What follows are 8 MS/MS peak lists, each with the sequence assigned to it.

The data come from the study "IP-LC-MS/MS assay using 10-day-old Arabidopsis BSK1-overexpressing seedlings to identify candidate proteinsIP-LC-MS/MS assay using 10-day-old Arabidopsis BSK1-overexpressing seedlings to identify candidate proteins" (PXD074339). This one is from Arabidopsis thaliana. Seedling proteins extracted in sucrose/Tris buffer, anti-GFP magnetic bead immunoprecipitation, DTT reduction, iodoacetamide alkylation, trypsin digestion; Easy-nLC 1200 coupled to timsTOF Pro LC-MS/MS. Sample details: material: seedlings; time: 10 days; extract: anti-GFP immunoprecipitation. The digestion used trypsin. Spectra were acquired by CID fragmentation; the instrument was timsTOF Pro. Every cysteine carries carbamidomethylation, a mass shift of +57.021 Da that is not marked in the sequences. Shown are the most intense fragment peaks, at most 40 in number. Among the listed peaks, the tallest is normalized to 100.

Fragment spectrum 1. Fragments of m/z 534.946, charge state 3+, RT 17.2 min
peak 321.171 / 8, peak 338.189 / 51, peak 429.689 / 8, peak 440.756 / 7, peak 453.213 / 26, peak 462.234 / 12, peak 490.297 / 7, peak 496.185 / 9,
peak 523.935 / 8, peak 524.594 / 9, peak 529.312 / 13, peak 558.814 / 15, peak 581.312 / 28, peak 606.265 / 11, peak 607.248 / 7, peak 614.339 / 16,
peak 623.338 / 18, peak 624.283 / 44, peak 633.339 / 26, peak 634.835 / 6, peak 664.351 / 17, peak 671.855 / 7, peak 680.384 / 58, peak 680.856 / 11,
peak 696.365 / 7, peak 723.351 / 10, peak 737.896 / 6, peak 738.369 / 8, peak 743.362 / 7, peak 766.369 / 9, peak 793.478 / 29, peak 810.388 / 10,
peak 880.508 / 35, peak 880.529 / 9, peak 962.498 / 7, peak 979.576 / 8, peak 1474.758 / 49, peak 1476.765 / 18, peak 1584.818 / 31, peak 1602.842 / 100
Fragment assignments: 338.189 [y2] | 453.213 [y3] | 581.312 [y4] | 680.384 [y5] | 793.478 [y6] | 880.508 [y7] | 440.756 [y7++] | 979.576 [y8] | 490.297 [y8++] | 558.814 [y9++] | 623.338 [y10++] | 680.856 [y11++] | 1474.758 [y12] | 624.283 [b5] | 723.351 [b6] | 810.388 [b7] | 462.234 [b8++] | 633.339 [b11++] | 614.339 [y10-H2O++] | 671.855 [y11-H2O++] | 606.265 [b5-H2O] | 607.248 [b5-NH3] | 1602.842 [precursor] | 496.185 [internal-NDEH]
Leading candidate: KNDEHVSLVKDYR
Confidence: very high, 99%
Monoisotopic mass: 1601.8162 Da; Matched intensity: 77%

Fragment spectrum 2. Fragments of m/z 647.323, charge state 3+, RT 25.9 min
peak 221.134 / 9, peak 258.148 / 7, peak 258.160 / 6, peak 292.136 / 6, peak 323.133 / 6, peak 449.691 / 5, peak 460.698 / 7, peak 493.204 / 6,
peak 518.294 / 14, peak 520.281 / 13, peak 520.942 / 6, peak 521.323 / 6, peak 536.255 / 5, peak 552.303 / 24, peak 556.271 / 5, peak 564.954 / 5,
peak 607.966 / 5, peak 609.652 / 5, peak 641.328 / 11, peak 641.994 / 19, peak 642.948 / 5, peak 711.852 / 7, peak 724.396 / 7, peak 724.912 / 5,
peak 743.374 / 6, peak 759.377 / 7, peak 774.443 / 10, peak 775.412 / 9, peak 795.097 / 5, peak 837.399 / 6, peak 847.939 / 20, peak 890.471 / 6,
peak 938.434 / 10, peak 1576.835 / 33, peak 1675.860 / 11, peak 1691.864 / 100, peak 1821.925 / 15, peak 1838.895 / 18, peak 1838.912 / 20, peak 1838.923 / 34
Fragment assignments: 518.294 [y4] | 775.412 [y6] | 552.303 [y9++] | 724.396 [y12++] | 1576.835 [y13] | 1691.864 [y14] | 1838.895 [y15] | 493.204 [b4] | 938.434 [b8] | 711.852 [b12++] | 258.148 [y2-H2O] | 1821.925 [y15-NH3] | 460.698 [b8-H2O++] | 759.377 [b13-H2O++] | 221.134 [a2] | 641.328 [precursor-H2O+++]
Leading candidate: TFDESKETINKEIEEK
Confidence: high, 90%
Monoisotopic mass: 1938.9422 Da; Matched intensity: 57%

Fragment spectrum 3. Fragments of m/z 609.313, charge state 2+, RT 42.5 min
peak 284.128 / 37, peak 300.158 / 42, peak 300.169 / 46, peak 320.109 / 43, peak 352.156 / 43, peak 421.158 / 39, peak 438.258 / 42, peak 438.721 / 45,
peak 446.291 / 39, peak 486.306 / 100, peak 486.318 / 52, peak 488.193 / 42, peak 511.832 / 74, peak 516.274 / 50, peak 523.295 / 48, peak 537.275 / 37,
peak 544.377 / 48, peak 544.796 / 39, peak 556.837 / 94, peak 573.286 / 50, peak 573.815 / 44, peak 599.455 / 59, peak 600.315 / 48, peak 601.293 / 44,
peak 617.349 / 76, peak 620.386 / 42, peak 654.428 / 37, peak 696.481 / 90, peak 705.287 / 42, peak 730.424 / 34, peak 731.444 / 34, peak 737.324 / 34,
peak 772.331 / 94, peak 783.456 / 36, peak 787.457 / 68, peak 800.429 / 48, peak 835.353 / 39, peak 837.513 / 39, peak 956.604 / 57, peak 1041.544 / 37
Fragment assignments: 486.306 [y4] | 617.349 [y5] | 730.424 [y6] | 787.457 [y7] | 488.193 [b5] | 601.293 [b6] | 300.169 [y5-H2O++] | 284.128 [b3-H2O] | 600.315 [precursor-H2O++] | 300.158 [internal-EGL]
Leading candidate: [Acetyl]-ASTEGLMPITR
Confidence: high, 90%
Monoisotopic mass: 1216.6122 Da; Matched intensity: 27%

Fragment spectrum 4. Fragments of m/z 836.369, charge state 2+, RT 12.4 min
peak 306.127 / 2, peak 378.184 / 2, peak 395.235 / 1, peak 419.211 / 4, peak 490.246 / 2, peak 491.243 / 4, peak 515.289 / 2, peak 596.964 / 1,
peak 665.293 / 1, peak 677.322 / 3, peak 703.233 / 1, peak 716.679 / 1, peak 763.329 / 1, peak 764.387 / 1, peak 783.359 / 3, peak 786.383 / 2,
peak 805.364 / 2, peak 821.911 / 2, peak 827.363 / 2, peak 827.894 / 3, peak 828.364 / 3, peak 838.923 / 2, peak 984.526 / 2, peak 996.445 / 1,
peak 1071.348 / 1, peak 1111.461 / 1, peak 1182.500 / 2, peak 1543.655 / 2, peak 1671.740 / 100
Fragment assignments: 378.184 [y3] | 1111.461 [y9] | 1182.500 [y10] | 419.211 [b4] | 490.246 [b5] | 827.363 [precursor-H2O++] | 1671.740 [precursor]
Leading candidate: [Gln->pyro-Glu]-QGHLAADCTNDKACK
Confidence: high, 90%
Monoisotopic mass: 1670.7141 Da; Matched intensity: 74%

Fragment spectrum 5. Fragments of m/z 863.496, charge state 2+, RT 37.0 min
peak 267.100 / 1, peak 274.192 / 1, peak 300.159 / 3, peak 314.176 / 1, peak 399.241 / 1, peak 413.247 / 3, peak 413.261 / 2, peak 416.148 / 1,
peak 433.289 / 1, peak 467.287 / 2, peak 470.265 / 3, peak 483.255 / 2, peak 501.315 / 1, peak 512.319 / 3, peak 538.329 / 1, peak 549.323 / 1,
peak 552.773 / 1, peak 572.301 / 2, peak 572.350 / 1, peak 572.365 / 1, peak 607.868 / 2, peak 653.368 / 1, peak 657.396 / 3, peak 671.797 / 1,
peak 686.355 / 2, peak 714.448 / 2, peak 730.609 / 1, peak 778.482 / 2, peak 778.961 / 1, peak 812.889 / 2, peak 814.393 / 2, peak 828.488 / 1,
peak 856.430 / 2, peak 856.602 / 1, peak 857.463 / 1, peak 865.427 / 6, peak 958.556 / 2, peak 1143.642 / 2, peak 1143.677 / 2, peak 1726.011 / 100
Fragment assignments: 274.192 [y2] | 501.315 [y4] | 572.350 [y5] | 958.556 [y9] | 1143.642 [y11] | 657.396 [y13++] | 300.159 [b3] | 413.247 [b4] | 512.319 [b5]
Leading candidate: AVELVAGKESAVAQVVR
Confidence: high, 90%
Monoisotopic mass: 1724.9785 Da; Matched intensity: 12%

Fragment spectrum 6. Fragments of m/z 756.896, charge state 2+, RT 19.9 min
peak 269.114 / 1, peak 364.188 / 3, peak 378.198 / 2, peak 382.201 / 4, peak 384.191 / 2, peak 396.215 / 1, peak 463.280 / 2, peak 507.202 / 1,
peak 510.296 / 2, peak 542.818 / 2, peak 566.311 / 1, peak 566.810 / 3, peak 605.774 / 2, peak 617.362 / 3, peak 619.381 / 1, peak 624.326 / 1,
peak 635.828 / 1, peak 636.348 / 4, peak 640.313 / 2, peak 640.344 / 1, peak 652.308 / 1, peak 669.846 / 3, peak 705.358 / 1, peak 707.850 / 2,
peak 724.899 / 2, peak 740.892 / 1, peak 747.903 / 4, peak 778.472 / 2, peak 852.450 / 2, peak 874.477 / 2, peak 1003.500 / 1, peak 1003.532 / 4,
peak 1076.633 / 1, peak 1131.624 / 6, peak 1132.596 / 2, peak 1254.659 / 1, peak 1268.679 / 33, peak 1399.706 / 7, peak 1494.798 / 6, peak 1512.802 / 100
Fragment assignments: 617.362 [y5] | 874.477 [y7] | 1003.500 [y8] | 1131.624 [y9] | 566.311 [y9++] | 1268.679 [y10] | 1399.706 [y11] | 382.201 [b3] | 510.296 [b4] | 384.191 [b6++] | 669.846 [b11++] | 364.188 [b3-H2O] | 747.903 [precursor-H2O++] | 1512.802 [precursor]
Leading candidate: LMHKEQESLLER
Confidence: very high, 99%
Monoisotopic mass: 1511.7766 Da; Matched intensity: 77%

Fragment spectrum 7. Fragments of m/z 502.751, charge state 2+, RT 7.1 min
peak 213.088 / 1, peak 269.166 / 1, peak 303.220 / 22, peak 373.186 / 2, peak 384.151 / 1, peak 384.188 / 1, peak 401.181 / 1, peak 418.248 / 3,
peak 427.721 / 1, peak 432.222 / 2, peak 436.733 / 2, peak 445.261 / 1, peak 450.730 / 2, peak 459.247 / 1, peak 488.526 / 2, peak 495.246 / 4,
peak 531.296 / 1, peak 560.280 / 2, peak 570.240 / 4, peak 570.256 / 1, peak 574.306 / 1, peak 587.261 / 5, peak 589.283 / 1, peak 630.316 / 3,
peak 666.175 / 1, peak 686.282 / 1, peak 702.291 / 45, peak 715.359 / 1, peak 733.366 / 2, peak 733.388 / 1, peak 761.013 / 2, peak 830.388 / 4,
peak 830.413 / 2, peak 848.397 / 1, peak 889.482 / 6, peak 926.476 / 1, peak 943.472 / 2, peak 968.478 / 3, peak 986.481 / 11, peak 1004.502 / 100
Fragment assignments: 303.220 [y2] | 418.248 [y3] | 733.366 [y5] | 889.482 [y6] | 401.181 [b3] | 587.261 [b4] | 702.291 [b5] | 830.388 [b6] | 715.359 [y5-H2O] | 436.733 [y6-NH3++] | 384.151 [b3-NH3] | 570.240 [b4-NH3] | 373.186 [a3] | 1004.502 [precursor]
Leading candidate: DREWDKR
Confidence: very high, 99%
Monoisotopic mass: 1003.4835 Da; Matched intensity: 79%

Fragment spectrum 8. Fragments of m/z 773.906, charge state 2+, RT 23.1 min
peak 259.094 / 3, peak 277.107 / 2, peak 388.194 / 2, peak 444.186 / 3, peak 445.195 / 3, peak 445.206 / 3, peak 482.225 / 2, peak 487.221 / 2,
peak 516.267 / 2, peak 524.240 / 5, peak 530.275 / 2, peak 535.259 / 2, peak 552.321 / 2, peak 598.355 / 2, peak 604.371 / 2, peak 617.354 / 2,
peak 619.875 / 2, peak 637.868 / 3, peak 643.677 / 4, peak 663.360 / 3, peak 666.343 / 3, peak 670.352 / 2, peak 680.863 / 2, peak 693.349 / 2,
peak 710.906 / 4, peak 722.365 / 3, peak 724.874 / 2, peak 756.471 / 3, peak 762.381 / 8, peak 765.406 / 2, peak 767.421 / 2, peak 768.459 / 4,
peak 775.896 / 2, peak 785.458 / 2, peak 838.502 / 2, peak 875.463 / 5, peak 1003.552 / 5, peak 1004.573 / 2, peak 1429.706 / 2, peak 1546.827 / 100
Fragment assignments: 762.381 [y7] | 875.463 [y8] | 1003.552 [y9] | 680.863 [y12++] | 445.195 [b4] | 785.458 [b7] | 767.421 [b7-H2O] | 765.406 [precursor-NH3++]
Leading candidate: VSEEVKLSESNVAR
Confidence: high, 90%
Monoisotopic mass: 1545.7999 Da; Matched intensity: 14%